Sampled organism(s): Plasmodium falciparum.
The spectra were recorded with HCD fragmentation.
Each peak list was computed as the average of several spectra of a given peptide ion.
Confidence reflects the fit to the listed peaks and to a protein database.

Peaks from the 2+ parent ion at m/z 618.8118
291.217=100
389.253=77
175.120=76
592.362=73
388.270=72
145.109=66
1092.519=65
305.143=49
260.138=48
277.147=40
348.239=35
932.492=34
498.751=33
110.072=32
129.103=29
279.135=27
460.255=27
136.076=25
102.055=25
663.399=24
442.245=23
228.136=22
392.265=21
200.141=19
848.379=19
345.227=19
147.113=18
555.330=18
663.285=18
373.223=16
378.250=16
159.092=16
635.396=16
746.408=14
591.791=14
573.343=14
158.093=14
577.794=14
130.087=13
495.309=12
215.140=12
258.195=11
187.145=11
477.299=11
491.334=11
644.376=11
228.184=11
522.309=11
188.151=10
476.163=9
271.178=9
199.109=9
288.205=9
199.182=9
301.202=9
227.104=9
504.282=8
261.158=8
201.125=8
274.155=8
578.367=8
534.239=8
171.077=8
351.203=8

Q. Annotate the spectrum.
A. 389.253 [y3], 175.120 [y1], 145.109 [tag ion], 305.143 [b1], 277.147 [a1], 932.492 [y7], 102.055 [imm(E)], 848.379 [b5], 159.092 [imm(W)], 746.408 [y6], 158.093 [y1-NH3], 271.178 [y2-NH3], 288.205 [y2], 504.282 [y4]

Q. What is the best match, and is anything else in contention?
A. [iTRAQ4plex]-C[Carbamidomethyl]WELDTLR
Match confidence: 99%

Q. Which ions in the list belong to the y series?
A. y1, y2, y3, y4, y6 and y7.